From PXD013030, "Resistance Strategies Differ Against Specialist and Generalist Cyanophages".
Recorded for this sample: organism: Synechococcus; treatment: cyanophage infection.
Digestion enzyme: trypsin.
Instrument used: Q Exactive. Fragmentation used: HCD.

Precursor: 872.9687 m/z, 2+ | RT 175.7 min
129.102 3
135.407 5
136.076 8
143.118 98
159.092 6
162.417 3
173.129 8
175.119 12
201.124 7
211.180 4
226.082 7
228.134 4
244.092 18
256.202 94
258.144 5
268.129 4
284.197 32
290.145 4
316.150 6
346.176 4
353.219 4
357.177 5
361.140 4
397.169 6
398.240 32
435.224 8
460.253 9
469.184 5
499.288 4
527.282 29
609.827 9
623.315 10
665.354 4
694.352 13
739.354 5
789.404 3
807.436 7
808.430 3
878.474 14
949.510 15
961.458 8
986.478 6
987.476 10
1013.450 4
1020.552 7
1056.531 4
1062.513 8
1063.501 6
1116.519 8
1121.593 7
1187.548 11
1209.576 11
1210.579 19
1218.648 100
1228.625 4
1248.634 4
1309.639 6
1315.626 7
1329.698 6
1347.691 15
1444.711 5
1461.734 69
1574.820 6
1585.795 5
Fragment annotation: y1 +R = 175.119, y2 +D = 290.145, y4 +GL = 460.253, y5 +Y = 623.315, y6 +A = 694.352, y7 +L = 807.436, y8 +A = 878.474, y9 +A = 949.510, y10 +A = 1020.552, y11 +T = 1121.593, y12 +P = 1218.648, y12++ = 609.827, y13 +E = 1347.691, y14 +N = 1461.734, y15 +I = 1574.820, b2 +[+57.0215]-II = 284.197, b3 +N = 398.240, b4 +E = 527.282, y14-NH3 = 1444.711, a1 = 143.118, a2 = 256.202, a4 = 499.288, int. NE-H2O = 226.082, int. IN = 228.134, int. NE = 244.092, int. INE = 357.177, imm(Y) = 136.076
Possible peptides:
1. [+57.0215]-IINEPTAAALAYGLDR: fair